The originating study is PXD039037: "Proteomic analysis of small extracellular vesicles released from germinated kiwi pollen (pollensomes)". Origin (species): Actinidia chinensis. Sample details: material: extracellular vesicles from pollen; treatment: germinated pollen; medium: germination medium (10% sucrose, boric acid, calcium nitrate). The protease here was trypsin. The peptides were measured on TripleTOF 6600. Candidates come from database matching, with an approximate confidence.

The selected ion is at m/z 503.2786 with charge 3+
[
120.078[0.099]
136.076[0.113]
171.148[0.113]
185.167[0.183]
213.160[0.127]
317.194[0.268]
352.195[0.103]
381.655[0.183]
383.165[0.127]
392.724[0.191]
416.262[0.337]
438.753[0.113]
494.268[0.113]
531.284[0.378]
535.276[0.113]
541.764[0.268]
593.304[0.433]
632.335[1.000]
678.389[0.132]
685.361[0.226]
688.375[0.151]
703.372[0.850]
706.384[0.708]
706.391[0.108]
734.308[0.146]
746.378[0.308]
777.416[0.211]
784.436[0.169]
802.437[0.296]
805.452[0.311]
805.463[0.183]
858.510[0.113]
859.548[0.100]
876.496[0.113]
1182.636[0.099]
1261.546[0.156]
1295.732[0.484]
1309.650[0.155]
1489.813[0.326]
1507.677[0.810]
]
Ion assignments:
* 632.335 = y(6)
* 703.372 = y(7)
* 593.304 = b(6)
* 531.284 = y(5)
* 416.262 = y(4)
* 805.452 = b(8)
* 802.437 = y(8)
* 317.194 = y(3)
* 685.361 = y(7)-H2O
* 392.724 = y(8)-H2O++
* 784.436 = y(8)-H2O
* 688.375 = b(7)-H2O
* 678.389 = a(7)
* 213.160 = internal-LV
* 383.165 = b(4)
* 438.753 = b(9)++
* 876.496 = b(9)
* 706.391 = b(7)
* 352.195 = y(7)++
Suggested sequence: SGHTPILVATDVAAR
ID confidence: near certain
Monoisotopic mass: 1506.8154 Da
Mass error: -1.0 ppm
Bond coverage: 8 of 14
Precursor neutral mass: 1506.814 Da